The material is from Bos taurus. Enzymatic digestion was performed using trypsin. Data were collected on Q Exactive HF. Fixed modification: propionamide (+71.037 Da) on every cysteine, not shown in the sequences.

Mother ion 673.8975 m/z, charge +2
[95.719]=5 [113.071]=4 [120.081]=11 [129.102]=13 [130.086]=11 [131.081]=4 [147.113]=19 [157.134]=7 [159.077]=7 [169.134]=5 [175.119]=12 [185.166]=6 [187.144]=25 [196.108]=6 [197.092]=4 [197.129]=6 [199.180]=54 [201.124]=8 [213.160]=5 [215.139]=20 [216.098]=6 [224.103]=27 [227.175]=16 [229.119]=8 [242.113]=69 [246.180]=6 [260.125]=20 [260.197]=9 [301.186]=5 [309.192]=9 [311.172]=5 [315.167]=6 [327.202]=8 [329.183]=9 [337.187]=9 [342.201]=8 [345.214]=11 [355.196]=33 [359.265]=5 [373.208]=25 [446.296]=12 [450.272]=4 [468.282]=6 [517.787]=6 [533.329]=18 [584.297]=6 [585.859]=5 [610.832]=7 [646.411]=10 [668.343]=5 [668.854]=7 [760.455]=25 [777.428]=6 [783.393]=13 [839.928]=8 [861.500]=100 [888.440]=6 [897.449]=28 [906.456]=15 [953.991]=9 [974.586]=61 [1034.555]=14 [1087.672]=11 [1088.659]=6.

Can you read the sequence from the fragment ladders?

The uncharged mass of the precursor at m/z 673.8975 (2+) is 1345.780 Da.

The y ladder begins at 19.018 (water plus a proton) and is read from the C-terminus:
y1 147.113: +128.095 = K
y2 260.197: +113.084 = L/I
y3 359.265: +99.068 = V
y4 446.296: +87.031 = S
y5 533.329: +87.033 = S
y6 646.411: +113.082 = L/I
y7 760.455: +114.044 = N
y8 861.500: +101.045 = T
y9 974.586: +113.086 = L/I
y10 1087.672: +113.086 = L/I
Step from the final y ion to the whole peptide (MH+): 259.12 = maybe K + M, or M + Q; order not shown

The b series is read from the N-terminus and starts from a proton (1.007):
b2 159.077: +158.070 = maybe A + S, or G + T; order not shown
b3 260.125: +101.048 = T
b4 373.208: +113.083 = L/I

Result: <gap 158.070>TLLTNLSSVLK, incomplete where a mass is shown. L is written for L/I.

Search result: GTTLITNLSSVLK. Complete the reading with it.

158.070: GT, 158.069 by calculation
Total: 1345.782 Da calculated, 1345.780 Da from the precursor.

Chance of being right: 0.99
Fragment matches: {"y1-18": 129.102, "y1-17": 130.086, "a2": 131.081, "y1": 147.113, "b2": 159.077, "int. VL-28": 185.166, "int. TL-28": 187.144, "int. TL-18": 197.129, "int. LI-28": 199.180, "int. LS": 201.124, "int. VL": 213.160, "int. TL": 215.139, "int. TN": 216.098, "int. LI": 227.175, "b3-18": 242.113, "b3": 260.125, "y2": 260.197, "int. ITN-18": 311.172, "int. NLS": 315.167, "int. ITN": 329.183, "a4": 345.214, "b4-18": 355.196, "y3": 359.265, "b4": 373.208, "y4": 446.296, "b5-18": 468.282, "y5": 533.329, "y11-18^2": 585.859, "y6": 646.411, "y7": 760.455, "y8": 861.500, "y9": 974.586, "y10": 1087.672}